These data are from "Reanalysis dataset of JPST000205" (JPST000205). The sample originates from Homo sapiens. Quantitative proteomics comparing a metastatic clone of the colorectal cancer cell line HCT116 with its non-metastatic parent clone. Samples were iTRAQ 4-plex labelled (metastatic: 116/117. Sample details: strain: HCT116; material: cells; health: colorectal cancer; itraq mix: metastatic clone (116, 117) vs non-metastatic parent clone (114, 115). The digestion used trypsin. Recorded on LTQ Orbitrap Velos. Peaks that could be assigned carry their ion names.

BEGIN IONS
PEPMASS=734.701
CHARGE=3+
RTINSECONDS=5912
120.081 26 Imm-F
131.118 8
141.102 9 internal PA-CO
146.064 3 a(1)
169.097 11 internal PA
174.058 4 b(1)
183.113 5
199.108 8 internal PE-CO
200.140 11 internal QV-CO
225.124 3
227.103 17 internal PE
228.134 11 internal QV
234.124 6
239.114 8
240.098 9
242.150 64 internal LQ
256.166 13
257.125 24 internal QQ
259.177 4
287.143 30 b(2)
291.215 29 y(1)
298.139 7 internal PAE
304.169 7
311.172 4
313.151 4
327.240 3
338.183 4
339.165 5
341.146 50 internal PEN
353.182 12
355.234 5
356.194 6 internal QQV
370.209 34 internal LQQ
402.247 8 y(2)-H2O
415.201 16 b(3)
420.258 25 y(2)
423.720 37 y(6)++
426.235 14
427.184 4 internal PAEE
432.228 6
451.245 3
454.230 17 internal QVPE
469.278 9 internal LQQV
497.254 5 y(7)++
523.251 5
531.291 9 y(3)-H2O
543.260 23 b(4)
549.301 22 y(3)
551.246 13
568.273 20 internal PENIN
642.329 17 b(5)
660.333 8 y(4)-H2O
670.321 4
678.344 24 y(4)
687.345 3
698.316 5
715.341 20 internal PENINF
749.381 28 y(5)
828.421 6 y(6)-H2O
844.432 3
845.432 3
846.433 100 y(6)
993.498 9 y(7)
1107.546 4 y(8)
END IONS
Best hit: (+42.01)-MLQQVPENINFPAEEEK(+144.10) (near certain)
Formula: C94[13C]3H152N23[15N]O32S | Calculated monoisotopic mass: 2201.0796 Da | Intensity explained: 82% | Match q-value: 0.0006 | From protein: Isoleucine--tRNA ligase, cytoplasmic (IARS1, P41252) | Position in protein: 1-17 | Measured neutral mass: 2201.081 Da